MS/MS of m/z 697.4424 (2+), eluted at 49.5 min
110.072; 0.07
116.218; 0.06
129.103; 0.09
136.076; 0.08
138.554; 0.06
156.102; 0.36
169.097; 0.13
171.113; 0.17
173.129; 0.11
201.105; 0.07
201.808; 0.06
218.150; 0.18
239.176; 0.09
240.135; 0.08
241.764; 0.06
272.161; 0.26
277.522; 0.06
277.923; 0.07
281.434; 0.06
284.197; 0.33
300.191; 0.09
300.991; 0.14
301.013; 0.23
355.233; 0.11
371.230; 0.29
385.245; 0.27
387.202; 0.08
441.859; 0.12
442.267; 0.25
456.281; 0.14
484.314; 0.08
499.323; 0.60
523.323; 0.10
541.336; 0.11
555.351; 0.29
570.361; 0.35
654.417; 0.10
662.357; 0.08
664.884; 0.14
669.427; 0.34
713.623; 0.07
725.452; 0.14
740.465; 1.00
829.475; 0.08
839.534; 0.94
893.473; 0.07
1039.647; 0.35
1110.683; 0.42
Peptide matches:
* VAIAK(+72.02)VAVAPAIAK (90%)
Calculated mass: 1392.8704 Da
Precursor mass error: -0.1 ppm
Explained intensity: 75%
Backbone bonds with an ion: 9 of 13
Precursor neutral mass: 1392.870 Da
Order taken from the database: V1-A2, P10-I12, A13-K14
Fragment ions:
- y8, 740.465
- y9, 839.534
- y5, 499.323
- y11, 1110.683
- y6, 570.361
- y10, 1039.647
- y7, 669.427
- b3, 284.197
- AK(+72.02)V internal, 371.230
- b5, 555.351
- y4-17, 385.245
- AK(+72.02) internal, 272.161
- AK(+72.02)VA internal, 442.267
- y2, 218.150
- b2, 171.113
- b7, 725.452
- AIAK(+72.02) internal, 456.281
- AP internal, 169.097
- b4, 355.233
- b11-18^2, 523.323
- b6, 654.417
- y1-18, 129.103
- K(+72.02)V internal, 300.191
- APA internal, 240.135
- IAK(+72.02)V internal, 484.314

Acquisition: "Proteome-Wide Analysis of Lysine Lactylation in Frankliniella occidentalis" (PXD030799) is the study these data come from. Sample origin: Frankliniella sp. BIOUG14947-G11. Sample details: material: whole insect; extract: anti-lactyllysine immunoaffinity enrichment. The proteins had been digested by trypsin. Instrument: Q Exactive HF; fragmentation: HCD.